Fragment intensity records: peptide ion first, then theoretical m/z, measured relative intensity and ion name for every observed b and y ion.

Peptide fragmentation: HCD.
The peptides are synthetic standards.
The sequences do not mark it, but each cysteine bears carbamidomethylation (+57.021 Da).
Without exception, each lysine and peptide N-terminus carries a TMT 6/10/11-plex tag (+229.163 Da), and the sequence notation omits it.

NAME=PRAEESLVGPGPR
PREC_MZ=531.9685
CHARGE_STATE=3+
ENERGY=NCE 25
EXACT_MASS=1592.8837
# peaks
[175.1190,0.21] <y1>
[213.6266,0.14] <y4^2+>
[242.1373,0.10] <y5^2+>
[242.1657,0.07] <b2^2+>
[272.1717,0.10] <y2>
[291.6715,0.07] <y6^2+>
[342.2055,0.31] <b4^2+>
[406.7268,0.38] <b5^2+>
[426.2459,0.34] <y4>
[450.2429,0.28] <b6^2+>
[483.2674,0.93] <y5>
[506.7849,0.59] <b7^2+>
[556.3191,1.00] <b8^2+>
[582.3358,0.52] <y6>
[584.8298,0.59] <b9^2+>
[633.3562,0.07] <b10^2+>
[661.8669,0.45] <b11^2+>
[695.4199,0.10] <y7>
[710.3933,0.07] <b12^2+>
[782.4519,0.28] <y8>
[812.4464,0.03] <b5>
[899.4784,0.07] <b6>
[1012.5625,0.17] <b7>
[1111.6309,0.07] <b8>
[1168.6523,0.03] <b9>

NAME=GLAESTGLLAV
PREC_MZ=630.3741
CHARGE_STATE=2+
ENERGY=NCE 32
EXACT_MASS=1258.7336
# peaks
[118.0863,0.04] <y1>
[189.1234,0.15] <y2>
[302.2074,0.05] <y3>
[400.2757,0.02] <b2>
[471.3128,0.05] <b3>
[600.3555,0.13] <b4>
[687.3875,0.05] <b5>
[788.4351,0.06] <b6>
[845.4566,1.00] <b7>
[958.5406,0.87] <b8>
[1071.6248,0.10] <b9>
[1142.6619,0.02] <b10>

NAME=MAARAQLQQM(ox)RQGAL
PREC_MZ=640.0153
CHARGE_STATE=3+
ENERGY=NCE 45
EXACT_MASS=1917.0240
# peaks
[132.1019,0.49] <y1>
[203.1390,0.21] <y2>
[330.1967,0.41] <b4^2+>
[361.2107,0.62] <b1>
[365.7152,0.10] <b5^2+>
[388.2191,0.04] <y4>
[429.7445,0.48] <b6^2+>
[432.2478,0.93] <b2>
[486.2865,0.41] <b7^2+>
[503.2849,0.74] <b3>
[544.3202,0.38] <y5>
[550.3158,1.00] <b8^2+>
[614.3451,0.97] <b9^2+>
[730.4232,0.23] <b5>
[858.4818,0.05] <b6>
[971.5658,0.10] <b7>
[1099.6244,0.11] <b8>

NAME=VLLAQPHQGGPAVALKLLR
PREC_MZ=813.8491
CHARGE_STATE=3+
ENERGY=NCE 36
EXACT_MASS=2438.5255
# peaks
[175.1190,0.22] <y1>
[288.2030,0.03] <y2>
[329.2386,0.27] <b1>
[401.2871,0.05] <y3>
[442.3227,0.27] <b2>
[471.8367,0.02] <y6^2+>
[494.8107,0.23] <b7^2+>
[555.4067,0.36] <b3>
[558.8400,0.22] <b8^2+>
[587.3507,0.12] <b9^2+>
[605.4158,0.06] <y9^2+>
[615.8615,0.16] <b10^2+>
[626.4438,0.45] <b4>
[633.9266,0.03] <y10^2+>
[662.4373,0.03] <y11^2+>
[699.9064,0.08] <b12^2+>
[749.4406,0.06] <b13^2+>
[754.5024,1.00] <b5>
[794.9961,0.06] <y13^2+>
[843.5225,0.70] <y14^2+>
[871.6290,0.06] <y5>
[907.5518,0.03] <y15^2+>
[942.6661,0.12] <y6>
[943.0703,0.09] <y16^2+>
[988.6141,0.08] <b7>
[999.6123,0.08] <y17^2+>
[1041.7346,0.05] <y7>
[1056.1544,0.12] <y18^2+>
[1076.6721,0.03] <b17^2+>
[1116.6727,0.03] <b8>
[1133.2142,0.11] <b18^2+>
[1209.8245,0.23] <y9>
[1266.8459,0.19] <y10>
[1323.8674,0.67] <y11>
[1451.9259,0.27] <y12>
[1686.0376,0.06] <y14>

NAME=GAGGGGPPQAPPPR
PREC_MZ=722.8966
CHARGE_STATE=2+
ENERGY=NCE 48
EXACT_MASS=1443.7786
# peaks
[175.1190,0.14] <y1>
[272.1717,0.10] <y2>
[287.1917,0.18] <b1>
[358.2288,0.10] <b2>
[369.2245,0.14] <y3>
[415.2502,0.08] <b3>
[466.2773,0.39] <y4>
[472.2717,0.10] <b4>
[529.2932,0.16] <b5>
[537.3143,0.08] <y5>
[586.3146,1.00] <b6>
[683.3674,0.08] <b7>
[762.4257,0.02] <y7>
[859.4785,0.04] <y8>
[908.4788,0.11] <b9>
[916.4999,0.02] <y9>
[973.5214,0.01] <y10>
[979.5159,0.03] <b10>
[1030.5428,0.01] <y11>
[1087.5643,0.02] <y12>
[1158.6014,0.01] <y13>

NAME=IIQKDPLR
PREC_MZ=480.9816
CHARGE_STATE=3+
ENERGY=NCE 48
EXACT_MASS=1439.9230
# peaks
[175.1190,0.90] <y1>
[193.1315,0.01] <y3^2+>
[288.2030,0.04] <y2>
[343.2543,0.39] <b1>
[385.2558,1.00] <y3>
[456.3383,0.18] <b2>
[471.3311,0.05] <b4^2+>
[528.8445,0.15] <b5^2+>
[584.3969,0.07] <b3>

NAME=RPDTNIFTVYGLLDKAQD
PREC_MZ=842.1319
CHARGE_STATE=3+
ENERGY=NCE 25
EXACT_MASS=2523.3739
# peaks
[262.1034,0.12] <y2>
[299.6791,0.25] <b3^2+>
[537.3007,0.25] <b7^2+>
[587.8245,0.38] <b8^2+>
[626.3428,0.25] <y9^2+>
[637.3588,1.00] <b9^2+>
[690.3984,0.25] <y4>
[718.8904,0.88] <b10^2+>
[747.4011,0.62] <b11^2+>
[803.9432,0.88] <b12^2+>
[805.4253,0.62] <y5>
[860.4852,0.62] <b13^2+>
[917.9987,0.25] <b14^2+>
[918.5094,0.75] <y6>
[1031.5934,0.12] <y7>
[1088.6149,0.38] <y8>
[1096.6276,0.12] <b15^2+>
[1132.1461,0.12] <b16^2+>
[1251.6782,0.38] <y9>

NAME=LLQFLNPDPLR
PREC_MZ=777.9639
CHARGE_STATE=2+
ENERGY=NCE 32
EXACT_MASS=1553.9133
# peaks
[175.1190,0.13] <y1>
[343.2543,0.13] <b1>
[385.2558,1.00] <y3>
[456.3383,0.09] <b2>
[584.3969,0.11] <b3>
[597.3355,0.04] <y5>
[711.3784,0.03] <y6>
[731.4653,0.10] <b4>
[824.4625,0.03] <y7>
[844.5494,0.10] <b5>
[958.5923,0.14] <b6>
[971.5309,0.03] <y8>
[1099.5895,0.04] <y9>
[1170.6720,0.34] <b8>
[1212.6736,0.07] <y10>
[1380.8088,0.01] <b10>

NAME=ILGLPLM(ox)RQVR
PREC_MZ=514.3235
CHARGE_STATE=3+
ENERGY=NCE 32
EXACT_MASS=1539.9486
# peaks
[175.1190,0.42] <y1>
[274.1874,0.04] <y2>
[279.6772,0.05] <y4^2+>
[343.2543,0.16] <b1>
[353.1949,0.02] <y5^2+>
[402.2459,0.09] <y3>
[456.3383,0.05] <b2>
[458.2633,0.02] <y7^2+>
[513.3598,0.62] <b3>
[543.3160,0.04] <y9^2+>
[558.3470,0.01] <y4>
[570.3622,0.04] <b8^2+>
[599.8581,0.16] <y10^2+>
[626.4438,1.00] <b4>
[634.3915,0.10] <b9^2+>
[683.9257,0.22] <b10^2+>

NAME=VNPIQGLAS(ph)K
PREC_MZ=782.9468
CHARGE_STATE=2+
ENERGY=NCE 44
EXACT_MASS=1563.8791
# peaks
[329.2386,0.81] <b1>
[376.2757,0.35] <y1>
[443.2816,1.00] <b2>
[540.3343,0.29] <b3>
[653.4184,0.18] <b4>
[781.4769,0.09] <b5>
[838.4984,0.12] <b6>
[951.5825,0.04] <b7>
[1022.6196,0.02] <b8>